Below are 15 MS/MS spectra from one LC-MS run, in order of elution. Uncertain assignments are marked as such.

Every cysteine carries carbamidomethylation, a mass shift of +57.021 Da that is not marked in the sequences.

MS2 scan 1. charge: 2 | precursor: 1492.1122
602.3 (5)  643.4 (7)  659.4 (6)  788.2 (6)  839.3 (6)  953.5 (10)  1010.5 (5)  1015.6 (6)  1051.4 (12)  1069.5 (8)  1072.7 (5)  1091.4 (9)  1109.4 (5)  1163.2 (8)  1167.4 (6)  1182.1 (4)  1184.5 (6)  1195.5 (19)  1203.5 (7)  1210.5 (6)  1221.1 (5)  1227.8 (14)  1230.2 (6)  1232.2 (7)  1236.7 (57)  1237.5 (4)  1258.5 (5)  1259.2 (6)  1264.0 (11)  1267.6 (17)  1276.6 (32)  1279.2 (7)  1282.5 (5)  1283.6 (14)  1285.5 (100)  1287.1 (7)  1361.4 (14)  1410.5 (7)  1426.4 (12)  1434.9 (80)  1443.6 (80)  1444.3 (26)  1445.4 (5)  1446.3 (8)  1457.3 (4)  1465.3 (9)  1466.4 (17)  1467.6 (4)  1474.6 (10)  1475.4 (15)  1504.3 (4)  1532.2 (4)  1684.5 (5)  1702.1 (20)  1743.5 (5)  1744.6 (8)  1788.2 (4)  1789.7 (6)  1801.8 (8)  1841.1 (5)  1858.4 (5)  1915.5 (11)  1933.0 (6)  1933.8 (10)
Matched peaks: 659.4 (y6) | 953.5 (y10-H3PO4) | 1010.5 (y11-H3PO4) | 1051.4 (y10) | 1091.4 (y11-NH3) | 1184.5 (y13-H3PO4) | 1195.5 (y12) | 1236.7 (y24 2+) | 1282.5 (y13) | 1285.5 (y25 2+) | 1443.6 (precursor-H3PO4 2+) | 1684.5 (b16-NH3) | 1744.6 (y18) | 1801.8 (y19) | 1915.5 (y20) | 1933.0 (b19)
Suggested sequence: LGEDPYYTENGGGQGYSSGPGAS[Phospho]PETQGK
Est. probability: 0.90
Mods: phosphorylation on S23
Chemical formula: C123H180N33O52P
Intensity explained: 42%
Residues the ladder does not order: L1-D4, Y6-E9, G12-Y16, S18-G19, P20-S23, P24-K29

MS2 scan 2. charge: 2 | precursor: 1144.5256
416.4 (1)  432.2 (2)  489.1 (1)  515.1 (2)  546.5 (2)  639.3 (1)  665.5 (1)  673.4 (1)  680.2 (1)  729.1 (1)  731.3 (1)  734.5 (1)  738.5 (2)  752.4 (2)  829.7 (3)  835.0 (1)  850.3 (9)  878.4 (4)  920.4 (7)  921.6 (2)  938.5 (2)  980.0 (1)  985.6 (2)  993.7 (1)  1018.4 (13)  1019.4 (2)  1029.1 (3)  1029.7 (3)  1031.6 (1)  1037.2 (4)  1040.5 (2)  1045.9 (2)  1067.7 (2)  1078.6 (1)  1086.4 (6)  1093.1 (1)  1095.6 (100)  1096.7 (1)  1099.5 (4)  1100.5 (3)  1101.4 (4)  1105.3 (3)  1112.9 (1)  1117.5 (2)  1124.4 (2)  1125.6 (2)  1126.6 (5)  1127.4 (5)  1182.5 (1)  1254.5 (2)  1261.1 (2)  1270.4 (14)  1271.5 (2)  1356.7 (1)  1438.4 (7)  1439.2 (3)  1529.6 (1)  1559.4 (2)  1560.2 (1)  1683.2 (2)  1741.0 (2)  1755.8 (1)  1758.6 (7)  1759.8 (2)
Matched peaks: 432.2 (y3) | 515.1 (b4-H2O) | 850.3 (y7) | 878.4 (y16 2+) | 920.4 (y9-H3PO4) | 921.6 (y9-H3PO4 iso1) | 1018.4 (y9) | 1095.6 (precursor-H3PO4 2+) | 1099.5 (y10-H2O) | 1270.4 (b11) | 1271.5 (b11 iso1) | 1438.4 (b13) | 1758.6 (b17-H3PO4)
Suggested sequence: [Acetyl]-METEPVSVQKVPAPPGS[Phospho]PCR
Est. probability: 0.90
Mods: acetylation on the N-terminus and phosphorylation on S17
Chemical formula: C94H155N26O34PS2
Intensity explained: 63%
Residues the ladder does not order: M1-E4, P5-V11, P12-A13, P14-S17, P18-R20

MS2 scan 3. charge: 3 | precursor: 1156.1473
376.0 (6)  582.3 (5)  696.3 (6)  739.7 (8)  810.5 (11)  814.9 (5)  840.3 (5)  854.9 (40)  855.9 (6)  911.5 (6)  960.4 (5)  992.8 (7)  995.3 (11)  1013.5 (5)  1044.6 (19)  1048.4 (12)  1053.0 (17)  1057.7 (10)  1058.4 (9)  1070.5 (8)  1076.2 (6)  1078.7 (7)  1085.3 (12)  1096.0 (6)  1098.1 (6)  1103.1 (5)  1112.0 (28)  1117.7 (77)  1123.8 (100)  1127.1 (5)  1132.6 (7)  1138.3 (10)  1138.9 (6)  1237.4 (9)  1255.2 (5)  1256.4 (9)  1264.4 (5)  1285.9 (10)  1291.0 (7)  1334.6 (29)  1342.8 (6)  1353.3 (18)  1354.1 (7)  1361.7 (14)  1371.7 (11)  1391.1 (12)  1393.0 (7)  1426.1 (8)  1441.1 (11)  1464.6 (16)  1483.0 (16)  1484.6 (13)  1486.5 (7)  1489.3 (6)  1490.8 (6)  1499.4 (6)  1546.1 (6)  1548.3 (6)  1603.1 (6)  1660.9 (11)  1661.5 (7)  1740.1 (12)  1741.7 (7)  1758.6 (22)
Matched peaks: 696.3 (b15-H3PO4 2+) | 854.9 (y14 2+) | 911.5 (y15 2+) | 992.8 (b19 2+) | 1044.6 (y17-H2O 2+) | 1057.7 (b20 2+) | 1112.0 (y19-H3PO4 2+) | 1123.8 (precursor-H3PO4 3+) | 1256.4 (y10) | 1285.9 (y23-H3PO4 2+) | 1291.0 (y22 2+) | 1334.6 (y23 2+) | 1353.3 (y11) | 1354.1 (y11 iso1) | 1361.7 (b14) | 1391.1 (y24 2+) | 1441.1 (y25 2+) | 1464.6 (y12-H2O) | 1484.6 (y26 2+) | 1660.9 (b30 2+ or b17-H3PO4) | 1758.6 (b17)
Suggested sequence: S[Phospho]GSGMSVISSSSVDQRLPEEPSS[Phospho]EDEQQPEK
Est. probability: 0.25
Close rivals: SGS[Phospho]GMSVISSSSVDQRLPEEPSS[Phospho]EDEQQPEK - 0.15; S[Phospho]GSGMSVISSSSVDQRLPEEPS[Phospho]SEDEQQPEK - 0.15; SGS[Phospho]GMSVISSSSVDQRLPEEPS[Phospho]SEDEQQPEK - 0.10

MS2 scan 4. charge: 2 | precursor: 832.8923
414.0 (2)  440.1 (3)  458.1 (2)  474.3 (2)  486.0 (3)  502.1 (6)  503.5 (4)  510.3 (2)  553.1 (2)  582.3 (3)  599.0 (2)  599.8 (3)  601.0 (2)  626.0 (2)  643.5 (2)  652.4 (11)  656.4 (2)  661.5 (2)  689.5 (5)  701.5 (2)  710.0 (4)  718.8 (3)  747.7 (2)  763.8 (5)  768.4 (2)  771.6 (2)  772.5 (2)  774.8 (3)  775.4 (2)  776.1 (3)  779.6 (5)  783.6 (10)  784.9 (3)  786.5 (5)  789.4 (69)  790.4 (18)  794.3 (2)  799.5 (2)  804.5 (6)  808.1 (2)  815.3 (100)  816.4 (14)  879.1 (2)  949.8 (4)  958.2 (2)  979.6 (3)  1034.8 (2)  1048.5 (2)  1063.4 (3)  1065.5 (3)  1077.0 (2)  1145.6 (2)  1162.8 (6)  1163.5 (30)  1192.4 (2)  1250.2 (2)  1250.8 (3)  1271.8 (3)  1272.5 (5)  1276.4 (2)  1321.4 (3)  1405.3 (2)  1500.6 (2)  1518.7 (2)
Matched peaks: 474.3 (a5) | 502.1 (b5) | 503.5 (y4) | 626.0 (y11 2+) | 652.4 (y12-H2O 2+) | 689.5 (y6) | 1063.4 (b10) | 1065.5 (y10-H3PO4) | 1162.8 (b11) | 1163.5 (y10) | 1250.8 (y11) | 1272.5 (b12-H2O) | 1518.7 (b14)
Suggested sequence: DIDASPS[Phospho]PLSVQDLK
Est. probability: 0.90
Close rivals: DIDASPSPLS[Phospho]VQDLK - 0.10
Mods: phosphorylation on S7
Chemical formula: C68H114N17O29P
Intensity explained: 20%
Residues the ladder does not order: D1-A4, P6-L9, Q12-L14

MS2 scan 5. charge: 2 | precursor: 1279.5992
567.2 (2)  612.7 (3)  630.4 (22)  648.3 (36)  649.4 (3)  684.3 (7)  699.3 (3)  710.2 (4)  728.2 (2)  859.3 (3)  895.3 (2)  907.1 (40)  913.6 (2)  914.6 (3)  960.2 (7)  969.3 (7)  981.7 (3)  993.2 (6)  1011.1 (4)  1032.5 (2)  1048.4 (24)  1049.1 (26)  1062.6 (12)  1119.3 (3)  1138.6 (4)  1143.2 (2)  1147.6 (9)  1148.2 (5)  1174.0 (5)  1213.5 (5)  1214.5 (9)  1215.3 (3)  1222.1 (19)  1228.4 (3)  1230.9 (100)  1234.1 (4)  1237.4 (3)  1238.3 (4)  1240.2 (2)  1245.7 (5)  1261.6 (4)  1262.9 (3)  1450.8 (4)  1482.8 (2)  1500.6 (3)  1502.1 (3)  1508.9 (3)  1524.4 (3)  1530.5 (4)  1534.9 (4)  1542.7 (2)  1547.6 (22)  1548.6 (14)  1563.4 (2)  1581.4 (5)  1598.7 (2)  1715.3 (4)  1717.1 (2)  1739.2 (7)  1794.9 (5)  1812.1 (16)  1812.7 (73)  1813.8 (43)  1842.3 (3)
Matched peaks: 648.3 (b7-H3PO4) | 649.4 (b7-H3PO4 iso1) | 699.3 (y6) | 728.2 (b7-H2O) | 859.3 (y7) | 907.1 (y17 2+) | 913.6 (b10-H3PO4) | 960.2 (y8) | 993.2 (b10-H2O) | 1048.4 (y20 2+) | 1147.6 (y22 2+) | 1230.9 (precursor-H3PO4 2+) | 1500.6 (b16-H3PO4) | 1547.6 (y14) | 1548.6 (y14 iso1) | 1598.7 (b16) | 1794.9 (y17-H2O) | 1812.7 (y17) | 1813.8 (y17 iso1)
Suggested sequence: S[Phospho]PPTPSVPPAPCTASATCSLLNPR
Est. probability: 0.90
Mods: phosphorylation on S1
Chemical formula: C105H173N30O38PS2
Intensity explained: 62%
Residues the ladder does not order: S1-P2, P3-T4, P5-V7, P8-A10, P11-A16, S19-R24

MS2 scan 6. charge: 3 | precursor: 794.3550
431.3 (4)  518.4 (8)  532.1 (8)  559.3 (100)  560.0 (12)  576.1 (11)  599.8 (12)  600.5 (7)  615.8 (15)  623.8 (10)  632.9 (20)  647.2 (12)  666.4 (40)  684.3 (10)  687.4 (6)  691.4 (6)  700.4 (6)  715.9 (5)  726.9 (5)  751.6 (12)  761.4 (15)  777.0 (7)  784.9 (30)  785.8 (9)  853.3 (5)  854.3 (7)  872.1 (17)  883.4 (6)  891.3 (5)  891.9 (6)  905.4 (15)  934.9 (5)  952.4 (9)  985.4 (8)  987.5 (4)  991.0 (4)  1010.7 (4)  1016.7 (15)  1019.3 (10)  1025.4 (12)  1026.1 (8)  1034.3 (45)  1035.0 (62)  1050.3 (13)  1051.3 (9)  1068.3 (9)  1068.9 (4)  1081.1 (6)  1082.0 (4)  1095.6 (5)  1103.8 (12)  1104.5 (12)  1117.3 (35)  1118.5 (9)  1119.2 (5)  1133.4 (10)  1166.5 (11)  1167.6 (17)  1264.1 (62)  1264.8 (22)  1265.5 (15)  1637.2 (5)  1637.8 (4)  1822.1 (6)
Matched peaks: 431.3 (y4) | 559.3 (y10 2+) | 576.1 (b10 2+) | 615.8 (y11 2+) | 623.8 (b11-H2O 2+) | 632.9 (b11 2+) | 647.2 (y6) | 666.4 (y12 2+) | 715.9 (y13 2+) | 853.3 (b8-H3PO4) | 883.4 (b16-H3PO4 2+) | 891.3 (y8) | 952.4 (b9-H3PO4) | 985.4 (y18-H3PO4 2+) | 1019.3 (b19-H3PO4 2+) | 1025.4 (y18-H2O 2+) | 1034.3 (y18 2+) | 1050.3 (b9) | 1051.3 (b9 iso1) | 1068.3 (b19 2+) | 1103.8 (b20 2+) | 1117.3 (y10) | 1118.5 (y10 iso1) | 1133.4 (b10-H2O) | 1166.5 (b11-H3PO4)
Suggested sequence: SLIPS[Phospho]DEEVTLPEDEESGQAR
Est. probability: 0.85
Close rivals: S[Phospho]LIPSDEEVTLPEDEESGQAR - 0.10
Mods: phosphorylation on S5
Chemical formula: C95H154N25O44P
Intensity explained: 48%
Residues the ladder does not order: S1-I3, P4-E8, P12-E13, D14-E15, E16-S17, G18-Q19

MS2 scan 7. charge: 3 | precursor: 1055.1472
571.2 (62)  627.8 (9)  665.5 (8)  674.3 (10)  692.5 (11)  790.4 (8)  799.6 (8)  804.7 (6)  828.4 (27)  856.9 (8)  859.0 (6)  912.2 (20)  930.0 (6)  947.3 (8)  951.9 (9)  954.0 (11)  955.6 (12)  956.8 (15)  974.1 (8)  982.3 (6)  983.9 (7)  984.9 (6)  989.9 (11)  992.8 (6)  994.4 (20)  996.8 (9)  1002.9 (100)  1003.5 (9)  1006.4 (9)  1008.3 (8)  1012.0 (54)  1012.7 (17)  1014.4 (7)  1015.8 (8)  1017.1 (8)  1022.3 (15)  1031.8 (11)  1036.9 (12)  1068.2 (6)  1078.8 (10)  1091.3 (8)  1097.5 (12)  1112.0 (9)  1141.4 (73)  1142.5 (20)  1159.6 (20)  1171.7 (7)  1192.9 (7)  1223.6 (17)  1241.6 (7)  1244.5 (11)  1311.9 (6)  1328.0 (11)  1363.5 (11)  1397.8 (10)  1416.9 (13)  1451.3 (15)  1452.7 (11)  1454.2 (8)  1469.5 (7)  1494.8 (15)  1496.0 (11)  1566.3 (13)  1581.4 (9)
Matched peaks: 571.2 (y10 2+) | 627.8 (y11 2+) | 674.3 (b6-H2O) | 790.4 (y14-H2O 2+) | 799.6 (y14 2+) | 828.4 (y7) | 856.9 (y15 2+) | 912.2 (b16 2+) | 955.6 (b17 2+) | 1002.9 (b18-H2O 2+) | 1012.0 (b18 2+) | 1078.8 (y19 2+) | 1141.4 (y10) | 1142.5 (y10 iso1) | 1159.6 (b21-H2O 2+) | 1223.6 (b11) | 1452.7 (y13-NH3) | 1469.5 (y13) | 1496.0 (y26 2+)
Suggested sequence: ATT[Phospho]PQLTDVSEDLDQQSLPSEPEEALNR
Est. probability: 0.70
Close rivals: AT[Phospho]TPQLTDVSEDLDQQSLPSEPEEALNR - 0.15

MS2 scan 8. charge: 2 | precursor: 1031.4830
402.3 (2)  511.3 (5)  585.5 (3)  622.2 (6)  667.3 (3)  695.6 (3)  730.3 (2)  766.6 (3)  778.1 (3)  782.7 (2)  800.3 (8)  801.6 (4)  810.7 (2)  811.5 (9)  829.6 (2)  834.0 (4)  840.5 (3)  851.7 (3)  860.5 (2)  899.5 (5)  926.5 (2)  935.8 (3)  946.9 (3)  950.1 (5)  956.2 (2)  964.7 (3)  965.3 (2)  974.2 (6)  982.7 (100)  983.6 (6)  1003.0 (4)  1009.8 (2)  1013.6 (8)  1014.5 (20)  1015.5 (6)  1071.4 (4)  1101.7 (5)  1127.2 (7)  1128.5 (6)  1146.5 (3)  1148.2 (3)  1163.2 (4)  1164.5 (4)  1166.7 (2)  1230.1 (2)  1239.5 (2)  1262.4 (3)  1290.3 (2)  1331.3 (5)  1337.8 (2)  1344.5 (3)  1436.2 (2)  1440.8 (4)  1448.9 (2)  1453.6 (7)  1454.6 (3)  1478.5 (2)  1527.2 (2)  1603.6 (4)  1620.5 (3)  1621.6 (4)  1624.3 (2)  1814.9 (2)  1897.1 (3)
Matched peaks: 511.3 (b6-H3PO4) | 800.3 (y7) | 899.5 (y8) | 982.7 (precursor-H3PO4 2+) | 1014.5 (y9) | 1015.5 (y9 iso1) | 1146.5 (b11-NH3) | 1164.5 (b12-H3PO4) | 1262.4 (b12) | 1453.6 (y13) | 1454.6 (y13 iso1) | 1603.6 (y14-NH3) | 1621.6 (y15-H3PO4)
Suggested sequence: LGGDVS[Phospho]PTQIDVSQFGSFK
Est. probability: 0.98
Mods: phosphorylation on S6
Chemical formula: C88H137N22O33P
Intensity explained: 50%
Residues the ladder does not order: L1-S6, P7-I10, S13-K19

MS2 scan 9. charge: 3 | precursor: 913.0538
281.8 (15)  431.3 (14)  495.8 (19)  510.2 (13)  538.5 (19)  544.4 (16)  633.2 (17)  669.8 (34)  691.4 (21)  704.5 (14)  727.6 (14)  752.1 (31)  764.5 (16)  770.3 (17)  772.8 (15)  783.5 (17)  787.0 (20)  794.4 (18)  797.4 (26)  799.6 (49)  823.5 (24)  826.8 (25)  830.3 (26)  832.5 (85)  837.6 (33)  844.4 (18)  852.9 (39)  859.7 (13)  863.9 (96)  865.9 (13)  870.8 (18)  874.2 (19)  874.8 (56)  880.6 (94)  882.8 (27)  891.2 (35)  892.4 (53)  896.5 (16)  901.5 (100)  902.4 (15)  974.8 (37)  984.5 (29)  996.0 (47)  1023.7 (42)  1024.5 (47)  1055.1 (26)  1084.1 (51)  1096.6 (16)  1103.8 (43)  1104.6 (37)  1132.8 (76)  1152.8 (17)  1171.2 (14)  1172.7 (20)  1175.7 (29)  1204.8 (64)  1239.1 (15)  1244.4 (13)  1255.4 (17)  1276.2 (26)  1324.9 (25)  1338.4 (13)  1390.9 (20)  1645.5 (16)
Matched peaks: 669.8 (y11 2+) | 691.4 (b7 or b14-H2O 2+) | 727.6 (y12 2+) | 770.3 (b16-H2O 2+) | 797.4 (y14-H3PO4 2+ or y22-H2O 3+) | 832.5 (y23 3+) | 837.6 (y14-H2O 2+ or y24-H3PO4 3+) | 880.6 (precursor-H3PO4 3+) | 1023.7 (y18 2+) | 1055.1 (y19-H3PO4 2+) | 1103.8 (y19 2+ or b22-H3PO4 2+) | 1132.8 (y20 2+) | 1152.8 (b22 2+) | 1204.8 (y22 2+) | 1239.1 (y23-H2O 2+)
Suggested sequence: [Acetyl]-SISGSGCGSPNS[Phospho]ADASNDFKELWTK
Est. probability: 0.55
Close rivals: [Acetyl]-SISGSGCGS[Phospho]PNSADASNDFKELWTK - 0.30

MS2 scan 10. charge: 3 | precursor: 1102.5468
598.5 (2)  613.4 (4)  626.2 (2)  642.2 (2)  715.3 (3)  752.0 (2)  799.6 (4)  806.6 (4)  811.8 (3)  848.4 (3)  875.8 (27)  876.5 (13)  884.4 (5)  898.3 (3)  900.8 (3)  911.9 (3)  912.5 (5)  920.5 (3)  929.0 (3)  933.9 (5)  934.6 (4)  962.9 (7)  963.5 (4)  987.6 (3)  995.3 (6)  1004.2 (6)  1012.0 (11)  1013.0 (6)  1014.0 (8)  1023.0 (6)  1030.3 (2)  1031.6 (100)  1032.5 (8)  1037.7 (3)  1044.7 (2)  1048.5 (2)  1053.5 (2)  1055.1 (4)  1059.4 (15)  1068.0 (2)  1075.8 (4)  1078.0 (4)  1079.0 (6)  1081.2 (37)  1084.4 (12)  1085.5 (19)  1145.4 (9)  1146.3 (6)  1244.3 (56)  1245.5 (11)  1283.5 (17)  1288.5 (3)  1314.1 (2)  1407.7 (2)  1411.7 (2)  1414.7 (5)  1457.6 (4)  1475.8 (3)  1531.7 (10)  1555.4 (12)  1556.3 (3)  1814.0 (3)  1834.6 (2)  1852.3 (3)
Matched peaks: 875.8 (y16 2+) | 962.9 (b17-H3PO4 2+) | 1031.6 (y19 2+) | 1055.1 (b19-H3PO4 2+) | 1081.2 (y20 2+) | 1145.4 (b9 or b20-H2O 2+) | 1244.3 (b10) | 1245.5 (b10 iso1) | 1283.5 (y12) | 1411.7 (y13) | 1457.6 (b13-H3PO4) | 1475.8 (y26 2+) | 1531.7 (b27 2+) | 1555.4 (b13) | 1556.3 (b13 iso1)
Suggested sequence: SS[Phospho]TRT[Phospho]PELIVPVDPELQPSTSTEQPVIPK
Est. probability: 0.30
Close rivals: S[Phospho]STRT[Phospho]PELIVPVDPELQPSTSTEQPVIPK - 0.25; SST[Phospho]RT[Phospho]PELIVPVDPELQPSTSTEQPVIPK - 0.15; S[Phospho]S[Phospho]TRTPELIVPVDPELQPSTSTEQPVIPK - 0.10

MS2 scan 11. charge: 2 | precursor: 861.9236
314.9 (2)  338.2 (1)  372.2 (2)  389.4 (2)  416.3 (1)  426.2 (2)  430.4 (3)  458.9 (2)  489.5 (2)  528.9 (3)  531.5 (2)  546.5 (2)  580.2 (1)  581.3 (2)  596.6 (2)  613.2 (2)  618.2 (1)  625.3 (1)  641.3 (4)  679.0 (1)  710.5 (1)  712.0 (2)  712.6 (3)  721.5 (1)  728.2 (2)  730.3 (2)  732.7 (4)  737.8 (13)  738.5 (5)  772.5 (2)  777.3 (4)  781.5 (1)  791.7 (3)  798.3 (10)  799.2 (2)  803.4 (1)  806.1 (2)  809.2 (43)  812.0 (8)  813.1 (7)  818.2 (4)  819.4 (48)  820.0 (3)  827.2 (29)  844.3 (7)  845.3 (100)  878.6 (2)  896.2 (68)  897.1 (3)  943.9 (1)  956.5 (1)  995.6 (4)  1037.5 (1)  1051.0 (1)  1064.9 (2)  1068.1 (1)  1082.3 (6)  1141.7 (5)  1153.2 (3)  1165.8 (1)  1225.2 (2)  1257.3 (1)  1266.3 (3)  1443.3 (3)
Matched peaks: 641.3 (b6) | 728.2 (b7) | 798.3 (y8-H3PO4) | 809.2 (b8-H2O) | 827.2 (b8) | 896.2 (y8) | 897.1 (y8 iso1) | 1082.3 (y10) | 1153.2 (y11) | 1266.3 (y12)
Suggested sequence: DLDLLASVPS[Phospho]PSSVSR
Est. probability: 0.40
Close rivals: DLDLLASVPSPSS[Phospho]VSR - 0.20; DLDLLASVPSPSSVS[Phospho]R - 0.15; DLDLLASVPSPS[Phospho]SVSR - 0.10

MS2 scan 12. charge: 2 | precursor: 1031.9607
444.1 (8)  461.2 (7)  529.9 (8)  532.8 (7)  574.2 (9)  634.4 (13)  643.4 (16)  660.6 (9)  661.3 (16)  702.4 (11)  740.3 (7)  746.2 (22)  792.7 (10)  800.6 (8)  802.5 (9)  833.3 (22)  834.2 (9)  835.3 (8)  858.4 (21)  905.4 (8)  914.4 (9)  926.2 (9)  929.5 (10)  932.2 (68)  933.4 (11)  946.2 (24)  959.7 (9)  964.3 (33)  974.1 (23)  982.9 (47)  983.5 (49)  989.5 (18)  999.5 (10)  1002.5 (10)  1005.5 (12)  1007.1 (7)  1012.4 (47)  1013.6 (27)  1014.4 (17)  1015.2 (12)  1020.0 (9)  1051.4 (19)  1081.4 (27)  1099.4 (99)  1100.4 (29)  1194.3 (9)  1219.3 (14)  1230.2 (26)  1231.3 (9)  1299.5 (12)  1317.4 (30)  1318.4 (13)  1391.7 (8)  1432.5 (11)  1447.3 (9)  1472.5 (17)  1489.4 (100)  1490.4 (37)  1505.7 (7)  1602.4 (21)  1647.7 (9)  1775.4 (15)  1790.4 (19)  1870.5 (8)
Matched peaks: 461.2 (b4) | 574.2 (b5) | 702.4 (y6-H3PO4) | 746.2 (b7) | 833.3 (b8) | 834.2 (b8 iso1) | 858.4 (y15 2+) | 914.4 (y8-H3PO4) | 932.2 (y16 2+) | 964.3 (b9) | 982.9 (precursor-H3PO4 2+) | 1012.4 (y8) | 1051.4 (b10) | 1099.4 (y9) | 1100.4 (y9 iso1) | 1219.3 (y11-H3PO4) | 1230.2 (y10) | 1231.3 (y10 iso1) | 1317.4 (y11) | 1318.4 (y11 iso1) | 1391.7 (y13-H3PO4) | 1432.5 (y12) | 1447.3 (b14-H3PO4) | 1472.5 (y13-NH3) | 1489.4 (y13) | 1490.4 (y13 iso1) | 1602.4 (y14) | 1775.4 (b16) | 1870.5 (b17-H2O)
Suggested sequence: VTFLIGDSMSPDS[Phospho]DTELR
Est. probability: 0.65
Close rivals: VTFLIGDSMSPDSDT[Phospho]ELR - 0.30

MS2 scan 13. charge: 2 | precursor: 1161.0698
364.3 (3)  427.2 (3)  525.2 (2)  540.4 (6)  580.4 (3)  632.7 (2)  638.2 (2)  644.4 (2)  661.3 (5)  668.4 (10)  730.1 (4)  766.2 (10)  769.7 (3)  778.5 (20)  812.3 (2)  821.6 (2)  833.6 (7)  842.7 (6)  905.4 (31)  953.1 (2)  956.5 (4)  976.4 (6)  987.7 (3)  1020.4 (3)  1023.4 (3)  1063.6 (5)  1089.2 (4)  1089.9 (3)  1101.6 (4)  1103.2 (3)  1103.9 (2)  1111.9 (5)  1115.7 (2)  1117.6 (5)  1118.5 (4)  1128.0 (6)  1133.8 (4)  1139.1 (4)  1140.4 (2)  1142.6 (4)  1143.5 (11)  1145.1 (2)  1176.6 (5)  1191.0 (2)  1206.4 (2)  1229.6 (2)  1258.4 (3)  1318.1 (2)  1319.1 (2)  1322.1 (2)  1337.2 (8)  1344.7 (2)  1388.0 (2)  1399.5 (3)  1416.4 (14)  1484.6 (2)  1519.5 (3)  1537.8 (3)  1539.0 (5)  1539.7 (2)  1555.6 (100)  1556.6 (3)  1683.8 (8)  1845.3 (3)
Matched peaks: 427.2 (b4-H3PO4) | 525.2 (b4) | 540.4 (b5-H3PO4) | 638.2 (b5) | 661.3 (y6) | 668.4 (b6-H3PO4) | 766.2 (b6) | 778.5 (y15 2+) | 905.4 (y8) | 956.5 (y18 2+) | 1063.6 (y10) | 1176.6 (y11) | 1229.6 (y12-H2O) | 1258.4 (b11) | 1344.7 (y13-NH3) | 1399.5 (b13-NH3) | 1416.4 (b13) | 1537.8 (y15-H2O) | 1555.6 (y15) | 1556.6 (y15 iso1) | 1683.8 (y16)
Suggested sequence: S[Phospho]IEDLQPPNALSAPFTNSLAR
Est. probability: 0.99
Mods: phosphorylation on S1
Chemical formula: C98H158N27O36P
Intensity explained: 62%
Residues the ladder does not order: S1-E3, P7-A10, S12-A13, P14-F15, T16-R21

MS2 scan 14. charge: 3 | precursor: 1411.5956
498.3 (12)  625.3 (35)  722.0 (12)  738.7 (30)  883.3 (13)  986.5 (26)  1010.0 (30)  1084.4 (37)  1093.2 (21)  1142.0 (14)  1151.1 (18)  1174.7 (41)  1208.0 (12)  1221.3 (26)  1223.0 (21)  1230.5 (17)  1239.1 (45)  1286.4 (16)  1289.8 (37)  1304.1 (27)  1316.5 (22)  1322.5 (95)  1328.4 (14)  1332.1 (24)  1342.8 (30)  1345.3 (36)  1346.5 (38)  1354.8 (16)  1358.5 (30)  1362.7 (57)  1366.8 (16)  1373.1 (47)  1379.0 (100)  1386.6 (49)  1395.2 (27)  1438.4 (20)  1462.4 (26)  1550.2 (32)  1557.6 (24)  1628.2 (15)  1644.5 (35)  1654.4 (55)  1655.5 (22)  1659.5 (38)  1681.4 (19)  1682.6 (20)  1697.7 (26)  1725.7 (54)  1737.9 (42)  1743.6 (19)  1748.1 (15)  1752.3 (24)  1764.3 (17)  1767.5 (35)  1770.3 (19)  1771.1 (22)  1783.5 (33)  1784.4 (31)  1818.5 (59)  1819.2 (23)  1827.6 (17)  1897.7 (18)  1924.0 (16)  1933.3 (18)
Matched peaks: 625.3 (y5) | 1084.4 (b20-H2O 2+) | 1093.2 (b20 2+) | 1142.0 (b21-H2O 2+) | 1151.1 (b21 2+) | 1322.5 (y35 3+) | 1379.0 (precursor-H3PO4 3+) | 1462.4 (b26 2+) | 1557.6 (b14) | 1644.5 (y29 2+) | 1659.5 (b16-H3PO4) | 1743.6 (y31 2+) | 1748.1 (b31 2+) | 1827.6 (y32 2+)
Suggested sequence: TS[Phospho]PLTS[Phospho]PTNCSHGGLSPSMLDYDTENLNSEEIYSSLR
Est. probability: 0.15
Close rivals: TS[Phospho]PLTSPTNCSHGGLS[Phospho]PSMLDYDTENLNSEEIYSSLR - 0.10; TSPLTS[Phospho]PTNCSHGGLS[Phospho]PSMLDYDTENLNSEEIYSSLR - 0.10; TS[Phospho]PLTSPTNCSHGGLSPSMLDYDTENLNS[Phospho]EEIYSSLR - 0.10

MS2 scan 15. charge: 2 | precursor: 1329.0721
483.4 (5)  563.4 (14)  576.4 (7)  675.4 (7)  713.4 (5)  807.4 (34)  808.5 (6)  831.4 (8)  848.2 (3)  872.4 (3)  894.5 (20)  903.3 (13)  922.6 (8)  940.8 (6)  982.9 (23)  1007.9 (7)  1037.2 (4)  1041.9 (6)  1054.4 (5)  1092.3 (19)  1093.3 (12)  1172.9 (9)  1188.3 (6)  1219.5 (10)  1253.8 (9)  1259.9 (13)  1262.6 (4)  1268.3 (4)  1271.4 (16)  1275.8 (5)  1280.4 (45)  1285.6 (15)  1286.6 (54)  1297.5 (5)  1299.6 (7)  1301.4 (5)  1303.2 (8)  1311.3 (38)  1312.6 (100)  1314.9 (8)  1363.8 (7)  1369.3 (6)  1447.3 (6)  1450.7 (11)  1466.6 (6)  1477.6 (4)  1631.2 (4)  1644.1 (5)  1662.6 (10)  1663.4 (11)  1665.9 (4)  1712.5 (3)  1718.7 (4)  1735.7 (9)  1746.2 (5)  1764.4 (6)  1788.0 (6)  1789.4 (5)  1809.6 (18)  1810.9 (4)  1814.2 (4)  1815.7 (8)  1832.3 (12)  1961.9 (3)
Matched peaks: 563.4 (y5) | 807.4 (y7) | 808.5 (y7 iso1) | 831.4 (b8-NH3) | 848.2 (b8) | 894.5 (y8) | 1041.9 (y19-H3PO4 2+) | 1092.3 (y10 or b10-H2O) | 1172.9 (y20 2+) | 1188.3 (y21-H3PO4 2+) | 1280.4 (precursor-H3PO4 2+) | 1662.6 (y14 or b14) | 1665.9 (b15-H3PO4) | 1735.7 (a15) | 1809.6 (y15) | 1961.9 (y17-H2O)
Suggested sequence: ALEYSNGIFDCQS[Phospho]PTSPFMGSLR
Est. probability: 0.95
Mods: phosphorylation on S13
Chemical formula: C112H170N29O40PS2
Intensity explained: 29%
Residues the ladder does not order: A1-E3, Y4-I8, F9-T15, P17-F18, M19-R23

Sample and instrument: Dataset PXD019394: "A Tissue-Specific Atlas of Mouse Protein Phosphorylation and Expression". Sample origin: Mus musculus. Proteins were digested with trypsin. Fragmentation: CID; instrument: LTQ Orbitrap. The fragment scans are low resolution (about ±0.5 m/z).